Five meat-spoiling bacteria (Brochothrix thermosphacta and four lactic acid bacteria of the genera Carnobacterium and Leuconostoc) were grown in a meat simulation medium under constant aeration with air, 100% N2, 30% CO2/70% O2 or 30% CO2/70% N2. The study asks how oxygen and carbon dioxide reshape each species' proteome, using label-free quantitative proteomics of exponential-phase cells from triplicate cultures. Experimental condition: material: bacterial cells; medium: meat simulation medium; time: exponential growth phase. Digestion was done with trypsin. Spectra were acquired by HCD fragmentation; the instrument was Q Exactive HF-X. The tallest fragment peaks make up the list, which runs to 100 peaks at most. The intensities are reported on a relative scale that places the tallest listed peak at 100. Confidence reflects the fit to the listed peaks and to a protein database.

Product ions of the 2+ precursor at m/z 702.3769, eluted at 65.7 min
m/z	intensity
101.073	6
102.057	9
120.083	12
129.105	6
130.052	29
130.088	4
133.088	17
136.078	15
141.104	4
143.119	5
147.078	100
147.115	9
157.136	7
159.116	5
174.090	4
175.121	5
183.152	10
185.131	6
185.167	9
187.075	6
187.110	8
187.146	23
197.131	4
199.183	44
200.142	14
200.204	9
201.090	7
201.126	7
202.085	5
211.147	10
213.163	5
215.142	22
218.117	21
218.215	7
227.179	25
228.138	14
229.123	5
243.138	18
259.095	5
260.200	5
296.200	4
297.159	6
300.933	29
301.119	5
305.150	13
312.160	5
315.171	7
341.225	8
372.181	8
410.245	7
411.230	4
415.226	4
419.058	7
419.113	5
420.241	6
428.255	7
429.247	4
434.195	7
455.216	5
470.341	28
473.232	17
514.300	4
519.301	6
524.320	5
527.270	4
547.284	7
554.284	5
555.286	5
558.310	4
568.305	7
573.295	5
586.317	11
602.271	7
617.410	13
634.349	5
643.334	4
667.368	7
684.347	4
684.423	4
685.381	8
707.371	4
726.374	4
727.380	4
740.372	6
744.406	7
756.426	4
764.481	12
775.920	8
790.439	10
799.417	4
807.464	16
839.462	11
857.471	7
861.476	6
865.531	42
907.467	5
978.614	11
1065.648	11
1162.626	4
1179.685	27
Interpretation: TLEEIVTALESAQ [0.99]
Modifications: none
Elemental formula: C60H102N14O24
Mass error: +14.3 ppm
Explained intensity: 32%
Cleavages seen: 9 of 12
Order not shown by the fragments: T1-L2, T7-A8
Explained peaks: 147.078: y1, 130.052: y1-NH3, 187.146: a2, 215.142: b2, 218.117: y2, 473.232: b4, 305.150: y3, 839.462: b8-H2O, 586.317: b5, 102.057: immonium E, 685.381: b6, 372.181: internal LEE, 547.284: y5, 568.305: b5-H2O, 857.471: b8, 201.090: y2-NH3, 434.195: y4, 101.073: immonium Q, 455.216: b4-H2O, 197.131: b2-H2O, 415.226: internal TALE